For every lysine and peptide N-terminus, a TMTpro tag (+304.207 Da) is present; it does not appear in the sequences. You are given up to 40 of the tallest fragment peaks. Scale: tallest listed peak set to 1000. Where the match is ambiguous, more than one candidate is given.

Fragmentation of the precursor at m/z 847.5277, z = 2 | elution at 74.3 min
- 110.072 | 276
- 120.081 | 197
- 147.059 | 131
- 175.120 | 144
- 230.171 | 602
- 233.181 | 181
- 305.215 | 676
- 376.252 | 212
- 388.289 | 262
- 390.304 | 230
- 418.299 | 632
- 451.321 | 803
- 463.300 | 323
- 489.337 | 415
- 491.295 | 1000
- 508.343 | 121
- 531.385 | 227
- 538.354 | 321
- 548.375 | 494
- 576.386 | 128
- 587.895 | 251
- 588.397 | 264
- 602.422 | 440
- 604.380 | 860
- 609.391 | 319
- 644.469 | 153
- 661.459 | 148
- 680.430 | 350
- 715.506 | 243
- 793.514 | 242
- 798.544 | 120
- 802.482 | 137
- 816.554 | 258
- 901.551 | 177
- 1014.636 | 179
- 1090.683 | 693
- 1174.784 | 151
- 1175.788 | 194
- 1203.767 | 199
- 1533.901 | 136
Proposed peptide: WLPTVIAASK (prob. 0.90)
Chemical formula: C68[13C]14H134N14[15N]4O19; Calculated monoisotopic mass: 1693.0424 Da; Share of listed intensity explained: 50%; Bond coverage: 8 of 9; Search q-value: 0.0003; From protein: Ubiquitin-like modifier-activating enzyme ATG7 (Atg7, Q9D906); Location: 478-487; Species: Mus musculus
Annotation: 451.321 y(1), 538.354 y(2), 609.391 y(3), 680.430 y(4), 793.514 y(5), 1090.683 y(8), 1203.767 y(9), 491.295 b(1), 604.380 b(2), 802.482 b(4), 901.551 b(5), 1014.636 b(6), 463.300 a(1), 576.386 a(2), 305.215 whole tag

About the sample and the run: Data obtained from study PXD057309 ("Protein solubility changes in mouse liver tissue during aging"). This one is from Mus musculus. Recorded for this sample: run type: fraction series; material: liver; fraction: 22. Proteolysis: trypsin. Spectra from Orbitrap Exploris 480, fragmentation method HCD.